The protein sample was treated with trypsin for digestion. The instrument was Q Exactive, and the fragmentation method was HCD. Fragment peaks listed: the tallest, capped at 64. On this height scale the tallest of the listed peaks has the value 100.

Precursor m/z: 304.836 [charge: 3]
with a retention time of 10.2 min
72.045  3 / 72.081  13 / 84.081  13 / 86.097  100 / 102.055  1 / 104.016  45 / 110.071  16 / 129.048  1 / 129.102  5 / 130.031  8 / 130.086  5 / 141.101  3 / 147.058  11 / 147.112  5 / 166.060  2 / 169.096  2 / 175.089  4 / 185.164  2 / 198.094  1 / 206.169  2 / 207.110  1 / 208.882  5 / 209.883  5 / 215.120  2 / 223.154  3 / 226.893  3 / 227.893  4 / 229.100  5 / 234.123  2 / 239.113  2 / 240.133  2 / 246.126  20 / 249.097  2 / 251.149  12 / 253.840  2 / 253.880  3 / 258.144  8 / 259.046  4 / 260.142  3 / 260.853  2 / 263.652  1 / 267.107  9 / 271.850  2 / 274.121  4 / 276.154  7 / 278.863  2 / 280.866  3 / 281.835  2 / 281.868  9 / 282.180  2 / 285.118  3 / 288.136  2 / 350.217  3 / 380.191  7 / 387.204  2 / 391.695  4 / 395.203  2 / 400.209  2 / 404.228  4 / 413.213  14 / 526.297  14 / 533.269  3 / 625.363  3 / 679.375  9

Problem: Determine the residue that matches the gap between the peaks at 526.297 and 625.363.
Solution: The two peaks differ by 99.066; this matches valine (V), residue mass 99.068.

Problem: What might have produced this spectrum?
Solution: LC[Propionamide]VLHEK - good, 90%

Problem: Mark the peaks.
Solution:
m/z 86.097: immonium L/I
m/z 246.126: internal C[Propionamide]V-CO
m/z 110.071: immonium H
m/z 526.297: y4
m/z 413.213: y3
m/z 72.081: immonium V
m/z 84.081: immonium K-NH3
m/z 251.149: internal LH
m/z 267.107: internal HE
m/z 258.144: y2-H2O
m/z 276.154: y2
m/z 380.191: internal LHE
m/z 129.102: y1-H2O
m/z 130.086: y1-NH3
m/z 147.112: y1
m/z 391.695: y6-NH3 2+
m/z 274.121: internal C[Propionamide]V
m/z 625.363: y5
m/z 260.142: a2
m/z 350.217: internal VLH
m/z 223.154: internal LH-CO
m/z 239.113: internal HE-CO
m/z 395.203: y3-H2O
m/z 400.209: y6 2+
m/z 387.204: b3
m/z 288.136: b2
m/z 249.097: internal HE-H2O
m/z 263.652: y4 2+
m/z 207.110: y3 2+
m/z 102.055: immonium E

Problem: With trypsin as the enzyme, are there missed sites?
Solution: Zero.

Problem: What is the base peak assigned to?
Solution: m/z 86.097: immonium L/I, the immonium ion of leucine or isoleucine.

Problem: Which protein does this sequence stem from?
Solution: Albumin (ALB, P02769, Bos taurus), residues 483 to 489; it is shared, with other genes numbering 1.